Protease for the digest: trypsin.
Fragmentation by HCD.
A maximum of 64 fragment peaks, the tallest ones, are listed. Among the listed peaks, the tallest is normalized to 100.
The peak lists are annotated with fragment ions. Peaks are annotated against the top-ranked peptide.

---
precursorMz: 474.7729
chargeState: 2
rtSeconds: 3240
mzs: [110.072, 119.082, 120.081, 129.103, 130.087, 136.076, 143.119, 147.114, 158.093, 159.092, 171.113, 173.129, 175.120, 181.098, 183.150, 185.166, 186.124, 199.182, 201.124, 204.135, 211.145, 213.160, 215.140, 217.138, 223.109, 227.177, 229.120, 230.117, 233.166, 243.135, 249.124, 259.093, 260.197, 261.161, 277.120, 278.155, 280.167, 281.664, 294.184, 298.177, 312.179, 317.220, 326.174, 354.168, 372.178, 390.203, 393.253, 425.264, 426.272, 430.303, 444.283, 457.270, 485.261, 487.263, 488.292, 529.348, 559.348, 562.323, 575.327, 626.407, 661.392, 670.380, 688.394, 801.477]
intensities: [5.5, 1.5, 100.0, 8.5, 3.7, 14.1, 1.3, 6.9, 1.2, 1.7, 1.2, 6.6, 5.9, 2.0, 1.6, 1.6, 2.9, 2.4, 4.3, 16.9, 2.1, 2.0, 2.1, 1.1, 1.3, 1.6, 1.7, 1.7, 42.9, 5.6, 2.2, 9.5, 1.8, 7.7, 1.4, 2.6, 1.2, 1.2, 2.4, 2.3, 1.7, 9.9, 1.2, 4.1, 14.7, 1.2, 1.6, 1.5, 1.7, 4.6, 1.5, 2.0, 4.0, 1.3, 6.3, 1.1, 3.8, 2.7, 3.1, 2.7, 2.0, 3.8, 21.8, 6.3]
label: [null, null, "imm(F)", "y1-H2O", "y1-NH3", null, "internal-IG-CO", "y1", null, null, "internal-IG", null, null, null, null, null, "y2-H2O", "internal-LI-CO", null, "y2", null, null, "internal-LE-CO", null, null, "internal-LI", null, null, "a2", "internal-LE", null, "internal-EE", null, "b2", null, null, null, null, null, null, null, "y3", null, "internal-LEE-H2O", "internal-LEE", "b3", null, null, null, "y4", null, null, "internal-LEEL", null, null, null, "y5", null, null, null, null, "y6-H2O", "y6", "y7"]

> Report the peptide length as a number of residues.
8 amino acid residues.

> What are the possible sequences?
  FLEELIGK - 99%